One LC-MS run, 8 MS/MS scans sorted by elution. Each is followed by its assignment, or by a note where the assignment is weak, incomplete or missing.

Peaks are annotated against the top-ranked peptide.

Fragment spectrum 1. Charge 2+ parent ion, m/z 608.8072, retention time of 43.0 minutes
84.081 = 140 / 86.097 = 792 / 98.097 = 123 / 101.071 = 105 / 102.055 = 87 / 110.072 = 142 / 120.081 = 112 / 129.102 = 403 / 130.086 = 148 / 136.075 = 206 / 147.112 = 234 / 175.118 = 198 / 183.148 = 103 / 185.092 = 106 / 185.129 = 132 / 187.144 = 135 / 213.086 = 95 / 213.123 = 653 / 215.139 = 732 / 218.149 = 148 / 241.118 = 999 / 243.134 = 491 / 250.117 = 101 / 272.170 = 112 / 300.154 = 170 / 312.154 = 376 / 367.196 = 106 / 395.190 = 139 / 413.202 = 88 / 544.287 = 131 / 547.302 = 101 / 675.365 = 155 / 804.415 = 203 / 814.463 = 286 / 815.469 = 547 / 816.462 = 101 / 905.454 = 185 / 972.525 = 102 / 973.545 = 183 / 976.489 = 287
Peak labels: y(1) +K 147.11 | y(2) +A 218.15 | y(5) +TDL 547.30 | y(6) +Q 675.37 | y(8) +TE 905.45 | y(9) +A 976.49 | b(2) +[Delta:H(2)C(2)]-VD 241.12 | b(3) +A 312.15 | b(4) +T 413.20 | y(1)-H2O 129.10 | y(1)-NH3 130.09 | b(4)-H2O 395.19 | a(1) 98.10 | a(2) 213.12 | LA internal 185.13 | DLA internal 300.15 | imm K-NH3 84.08 | imm L/I 86.10 | imm Q 101.07 | imm E 102.06
Rank 1: [Delta:H(2)C(2)]-VDATEQTDLAK
Chance of being right: 85%
Runners-up: another sequence or form (confidence 15%)

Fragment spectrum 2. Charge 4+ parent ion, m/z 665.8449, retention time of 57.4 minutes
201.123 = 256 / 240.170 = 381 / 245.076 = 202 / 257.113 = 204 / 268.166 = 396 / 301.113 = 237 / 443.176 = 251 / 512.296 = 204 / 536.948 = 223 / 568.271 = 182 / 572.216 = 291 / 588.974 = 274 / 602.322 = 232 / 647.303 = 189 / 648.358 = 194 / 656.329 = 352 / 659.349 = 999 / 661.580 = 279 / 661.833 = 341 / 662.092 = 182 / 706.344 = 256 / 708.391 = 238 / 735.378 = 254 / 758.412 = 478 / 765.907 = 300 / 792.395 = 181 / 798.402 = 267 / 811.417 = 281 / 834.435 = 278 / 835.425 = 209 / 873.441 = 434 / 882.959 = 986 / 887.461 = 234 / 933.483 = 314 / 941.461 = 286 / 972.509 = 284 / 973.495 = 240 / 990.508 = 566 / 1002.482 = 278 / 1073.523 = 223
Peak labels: y(9)++ 602.32 | y(11)++ +VL 708.39 | y(12)++ +D 765.91 | y(13)++ +H 834.44 | y(14)++ +P 882.96 | y(14)+++ 588.97 | y(15)++ +T 933.48 | y(16)++ +N 990.51 | y(20)+++ 798.40 | b(2) +[Delta:H(2)C(2)]-LQ 268.17 | b(5) +GDQ 568.27 | a(2) 240.17 | parent-NH3++++ 661.58 | parent+++ 887.46 | QGD internal 301.11 | parent-NH3++++ isotope 661.83
Rank 1: [Delta:H(2)C(2)]-LQGDQINTPHDVLVEYQQRPQR
Chance of being right: 30%
Runners-up: another sequence or form (confidence 70%)

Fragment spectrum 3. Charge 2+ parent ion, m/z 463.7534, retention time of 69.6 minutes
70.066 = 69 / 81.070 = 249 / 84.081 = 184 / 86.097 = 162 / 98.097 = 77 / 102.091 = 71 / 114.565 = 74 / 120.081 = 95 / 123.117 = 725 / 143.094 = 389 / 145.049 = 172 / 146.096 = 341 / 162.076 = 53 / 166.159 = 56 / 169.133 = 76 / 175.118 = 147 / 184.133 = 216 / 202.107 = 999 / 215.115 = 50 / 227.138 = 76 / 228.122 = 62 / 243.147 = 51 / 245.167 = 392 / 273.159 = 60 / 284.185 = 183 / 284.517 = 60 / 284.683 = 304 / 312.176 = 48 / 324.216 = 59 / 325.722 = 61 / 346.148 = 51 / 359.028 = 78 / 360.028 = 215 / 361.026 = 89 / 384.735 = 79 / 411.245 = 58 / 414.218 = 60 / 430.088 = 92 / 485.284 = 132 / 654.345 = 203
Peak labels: y(1) +R 175.12 | y(2) +H 312.18 | y(3) +V 411.25 | y(5) +GW 654.35 | b(2) +[Delta:H(2)C(2)]-VF 273.16 | a(1) 98.10 | a(2) 245.17 | imm F 120.08
Rank 1: [Delta:H(2)C(2)]-VFGWVHR
Chance of being right: 45%
Runners-up: another sequence or form (confidence 55%)

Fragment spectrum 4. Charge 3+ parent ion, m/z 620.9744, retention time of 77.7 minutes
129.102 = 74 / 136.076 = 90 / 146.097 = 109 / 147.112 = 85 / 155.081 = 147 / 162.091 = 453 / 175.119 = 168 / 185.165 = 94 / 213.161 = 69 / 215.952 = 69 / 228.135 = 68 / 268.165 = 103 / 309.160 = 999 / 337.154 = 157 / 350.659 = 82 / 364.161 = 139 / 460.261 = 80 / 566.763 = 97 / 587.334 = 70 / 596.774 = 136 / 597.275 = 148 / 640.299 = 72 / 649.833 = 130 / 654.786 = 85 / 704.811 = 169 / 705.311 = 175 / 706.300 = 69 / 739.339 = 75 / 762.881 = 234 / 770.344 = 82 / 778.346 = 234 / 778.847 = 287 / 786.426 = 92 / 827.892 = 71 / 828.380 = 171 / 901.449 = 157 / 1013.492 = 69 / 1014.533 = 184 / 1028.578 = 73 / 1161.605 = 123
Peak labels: y(1) +K 147.11 | y(5) 587.33 | y(7) +AQ 786.43 | y(8) +D 901.45 | y(9) +L 1014.53 | y(10) +F 1161.61 | y(11)++ +H 649.83 | y(13)++ +PE 762.88 | b(2) +[Delta:H(2)C(2)]-FY 337.15 | b(5)++ +PEH 350.66 | y(1)-H2O 129.10 | a(1) 146.10 | a(2) 309.16 | PEH internal 364.16 | PEHFLD internal 739.34 | imm Y 136.08
Rank 1: [Delta:H(2)C(2)]-FYPEHFLDAQGHFVK
Chance of being right: 80%
Runners-up: another sequence or form (confidence 20%)

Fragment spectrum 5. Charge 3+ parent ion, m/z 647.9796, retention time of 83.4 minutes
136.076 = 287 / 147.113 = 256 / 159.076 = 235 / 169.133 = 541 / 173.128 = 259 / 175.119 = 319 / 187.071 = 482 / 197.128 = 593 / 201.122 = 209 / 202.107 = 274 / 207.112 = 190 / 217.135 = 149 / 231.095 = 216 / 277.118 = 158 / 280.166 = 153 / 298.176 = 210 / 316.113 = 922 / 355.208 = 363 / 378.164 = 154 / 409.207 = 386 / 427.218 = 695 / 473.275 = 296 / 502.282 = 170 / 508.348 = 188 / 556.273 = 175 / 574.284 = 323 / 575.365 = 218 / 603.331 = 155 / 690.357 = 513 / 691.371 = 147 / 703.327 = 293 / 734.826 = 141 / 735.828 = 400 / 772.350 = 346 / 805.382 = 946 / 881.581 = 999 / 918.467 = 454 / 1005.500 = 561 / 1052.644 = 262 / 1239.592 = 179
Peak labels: y(1) +K 147.11 | y(3) +HA 355.21 | y(6) +STF 690.36 | y(7) +D 805.38 | y(8) +L 918.47 | y(9) +S 1005.50 | y(11) +SF 1239.59 | b(2) +[Delta:H(2)C(2)]-VA 197.13 | b(3) +T 298.18 | b(4) +E 427.22 | b(5) +F 574.28 | b(6) +E 703.33 | y(2)-NH3 201.12 | b(3)-H2O 280.17 | b(4)-H2O 409.21 | b(5)-H2O 556.27 | b(7)-H2O 772.35 | a(2) 169.13 | TE internal 231.10 | EF internal 277.12 | TEF internal 378.16
Rank 1: [Delta:H(2)C(2)]-VATEFESFSLDSTFHAK
Chance of being right: 90%

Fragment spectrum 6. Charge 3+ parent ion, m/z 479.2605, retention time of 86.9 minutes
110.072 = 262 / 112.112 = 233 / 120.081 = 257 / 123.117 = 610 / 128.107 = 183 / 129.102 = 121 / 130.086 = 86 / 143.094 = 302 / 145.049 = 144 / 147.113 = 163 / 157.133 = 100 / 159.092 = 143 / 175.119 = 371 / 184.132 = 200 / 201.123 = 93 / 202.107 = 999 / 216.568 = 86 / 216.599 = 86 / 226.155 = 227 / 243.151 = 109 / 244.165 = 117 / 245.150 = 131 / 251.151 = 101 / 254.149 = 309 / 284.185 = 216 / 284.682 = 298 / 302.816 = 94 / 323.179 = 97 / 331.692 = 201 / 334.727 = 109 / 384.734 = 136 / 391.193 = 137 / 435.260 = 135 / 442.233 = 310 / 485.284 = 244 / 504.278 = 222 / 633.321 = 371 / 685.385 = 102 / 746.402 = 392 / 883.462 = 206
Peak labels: y(1) +R 175.12 | y(3) +TD 391.19 | y(4) +I 504.28 | y(5) +E 633.32 | y(6) +L 746.40 | y(7) +H 883.46 | y(7)++ 442.23 | b(2) +[Delta:H(2)C(2)]-IN 254.15 | a(1) 112.11 | a(2) 226.16 | imm H 110.07 | imm W 159.09
Rank 1: [Delta:H(2)C(2)]-INLWHLEITDR
Chance of being right: 85%
Runners-up: another sequence or form (confidence 15%)

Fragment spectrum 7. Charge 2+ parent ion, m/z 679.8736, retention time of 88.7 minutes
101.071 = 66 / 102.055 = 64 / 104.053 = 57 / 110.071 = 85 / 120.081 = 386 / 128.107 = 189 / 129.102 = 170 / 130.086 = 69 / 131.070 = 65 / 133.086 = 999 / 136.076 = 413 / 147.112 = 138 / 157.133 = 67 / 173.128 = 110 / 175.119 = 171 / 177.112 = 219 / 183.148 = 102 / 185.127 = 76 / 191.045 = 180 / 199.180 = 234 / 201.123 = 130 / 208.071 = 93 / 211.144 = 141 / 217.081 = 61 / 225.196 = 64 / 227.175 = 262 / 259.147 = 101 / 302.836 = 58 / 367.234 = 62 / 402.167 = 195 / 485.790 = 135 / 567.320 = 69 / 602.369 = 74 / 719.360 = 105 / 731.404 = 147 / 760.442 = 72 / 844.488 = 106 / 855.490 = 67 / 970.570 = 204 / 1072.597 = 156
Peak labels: y(1) +R 175.12 | y(6) 731.40 | y(7) +L 844.49 | y(9) +DL 1072.60 | b(3) +[Acetyl]-LMD 402.17 | a(1) 128.11 | a(2) 259.15 | imm E 102.06 | imm M 104.05
Rank 1: [Acetyl]-LMDLLEEGLKR
Chance of being right: 85%
Runners-up: another sequence or form (confidence 15%)

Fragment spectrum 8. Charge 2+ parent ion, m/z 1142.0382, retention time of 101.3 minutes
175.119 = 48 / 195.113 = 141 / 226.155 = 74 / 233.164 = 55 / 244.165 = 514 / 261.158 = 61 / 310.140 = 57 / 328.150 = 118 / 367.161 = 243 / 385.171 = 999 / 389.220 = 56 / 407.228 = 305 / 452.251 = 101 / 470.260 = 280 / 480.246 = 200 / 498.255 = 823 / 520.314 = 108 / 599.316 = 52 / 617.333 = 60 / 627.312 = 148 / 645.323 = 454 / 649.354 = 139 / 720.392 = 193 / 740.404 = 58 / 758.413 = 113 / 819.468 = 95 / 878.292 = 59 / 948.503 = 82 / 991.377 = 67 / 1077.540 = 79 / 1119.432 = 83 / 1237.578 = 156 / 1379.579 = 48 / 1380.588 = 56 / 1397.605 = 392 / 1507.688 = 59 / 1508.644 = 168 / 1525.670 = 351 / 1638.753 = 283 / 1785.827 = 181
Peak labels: y(2) +PK 244.17 | y(3) +Y 407.23 | y(4) +L 520.31 | y(5) +E 649.35 | y(6) +A 720.39 | y(7) +V 819.47 | y(8) +E 948.50 | y(9) +E 1077.54 | y(10) +C[Carbamidomethyl] 1237.58 | y(11) +C[Carbamidomethyl] 1397.61 | y(12) +Q 1525.67 | y(13) +L 1638.75 | y(14) +F 1785.83 | b(3) +[Acetyl]-LGD 328.15 | b(4) +G 385.17 | b(5) +L 498.26 | b(6) +F 645.32 | b(7) +L 758.41 | y(2)-H2O 226.16 | y(3)-H2O 389.22 | y(11)-NH3 1380.59 | y(12)-NH3 1508.64 | b(2)-H2O 195.11 | b(3)-H2O 310.14 | b(4)-H2O 367.16 | b(5)-H2O 480.25 | b(6)-H2O 627.31 | b(7)-H2O 740.40 | a(5) 470.26 | a(6) 617.33 | LF-CO internal 233.16 | LF internal 261.16
Rank 1: [Acetyl]-LGDGLFLQC[Carbamidomethyl]C[Carbamidomethyl]EEVAELYPK
Chance of being right: 70%
Runners-up: another sequence or form (confidence 30%)

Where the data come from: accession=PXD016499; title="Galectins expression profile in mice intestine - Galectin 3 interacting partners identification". The sample comes from Mus musculus. Recorded for this sample: strain: C57BL/6; material: jejunum enterocytes. The proteins were cleaved with trypsin. Fragmentation by HCD.